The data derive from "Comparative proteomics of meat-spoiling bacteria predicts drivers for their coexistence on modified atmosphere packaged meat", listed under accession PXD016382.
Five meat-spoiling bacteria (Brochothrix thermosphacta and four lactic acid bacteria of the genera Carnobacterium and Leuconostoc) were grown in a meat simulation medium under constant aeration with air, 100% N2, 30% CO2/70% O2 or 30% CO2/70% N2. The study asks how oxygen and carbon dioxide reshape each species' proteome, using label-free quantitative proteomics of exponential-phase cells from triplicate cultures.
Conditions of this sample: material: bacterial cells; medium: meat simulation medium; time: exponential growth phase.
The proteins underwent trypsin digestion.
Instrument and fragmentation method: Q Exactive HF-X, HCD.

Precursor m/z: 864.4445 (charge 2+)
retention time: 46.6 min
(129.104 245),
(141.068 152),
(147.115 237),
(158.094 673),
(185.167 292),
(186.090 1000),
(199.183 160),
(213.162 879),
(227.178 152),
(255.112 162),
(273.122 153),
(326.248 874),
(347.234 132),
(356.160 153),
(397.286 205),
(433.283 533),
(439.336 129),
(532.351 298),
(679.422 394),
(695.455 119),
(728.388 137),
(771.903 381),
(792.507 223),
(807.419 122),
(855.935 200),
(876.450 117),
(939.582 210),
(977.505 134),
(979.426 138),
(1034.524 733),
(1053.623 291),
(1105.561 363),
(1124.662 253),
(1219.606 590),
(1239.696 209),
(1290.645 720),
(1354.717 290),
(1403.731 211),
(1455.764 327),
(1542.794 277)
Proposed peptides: {"NASTDDANFLFVGTKK": "99%"}
Formula: C76H118N20O26
Monoisotopic mass: 1726.8526 Da
Mass error: +12.6 ppm
Residues the ladder does not order: G13-K15
Matched peaks:
(129.104 245) (y1-H2O),
(141.068 152) (?),
(147.115 237) (y1),
(158.094 673) (a2),
(185.167 292) (?),
(186.090 1000) (b2),
(199.183 160) (?),
(213.162 879) (?),
(227.178 152) (?),
(255.112 162) (b3-H2O),
(273.122 153) (b3),
(326.248 874) (?),
(347.234 132) (?),
(356.160 153) (b4-H2O),
(397.286 205) (?),
(433.283 533) (y4),
(439.336 129) (?),
(532.351 298) (y5),
(679.422 394) (y6),
(695.455 119) (?),
(728.388 137) (y13^2),
(771.903 381) (y14^2),
(792.507 223) (y7),
(807.419 122) (y15^2),
(855.935 200) (precursor-NH3^2),
(876.450 117) (?),
(939.582 210) (y8),
(977.505 134) (?),
(979.426 138) (?),
(1034.524 733) (?),
(1053.623 291) (y9),
(1105.561 363) (?),
(1124.662 253) (y10),
(1219.606 590) (?),
(1239.696 209) (y11),
(1290.645 720) (?),
(1354.717 290) (y12),
(1403.731 211) (?),
(1455.764 327) (y13),
(1542.794 277) (y14)